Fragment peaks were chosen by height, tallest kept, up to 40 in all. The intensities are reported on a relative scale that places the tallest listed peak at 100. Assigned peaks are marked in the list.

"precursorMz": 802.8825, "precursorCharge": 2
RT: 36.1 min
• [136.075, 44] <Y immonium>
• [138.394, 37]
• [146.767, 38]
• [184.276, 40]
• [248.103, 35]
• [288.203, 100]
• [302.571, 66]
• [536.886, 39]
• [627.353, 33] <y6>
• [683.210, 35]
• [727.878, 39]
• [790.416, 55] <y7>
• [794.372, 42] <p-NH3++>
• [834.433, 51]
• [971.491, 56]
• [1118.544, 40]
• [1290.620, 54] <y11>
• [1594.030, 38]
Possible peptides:
- QWYEAHYGQPIGR (0.90)
PTMs: none
Formula: C74H101N21O20
Precursor mass error: -1.7 ppm
Cleavages seen: 3 of 12
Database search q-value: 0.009
Precursor neutral mass: 1603.750 Da

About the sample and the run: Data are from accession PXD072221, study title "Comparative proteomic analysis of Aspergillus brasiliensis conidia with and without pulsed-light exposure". The sample comes from Aspergillus brasiliensis CBS 101740. Sample conditions: strain: CBS 101740; material: conidia; treatment: pulsed light; dose: 1.24 J/cm2. Peptides were generated by digestion with trypsin. Source instrument: Q Exactive HF.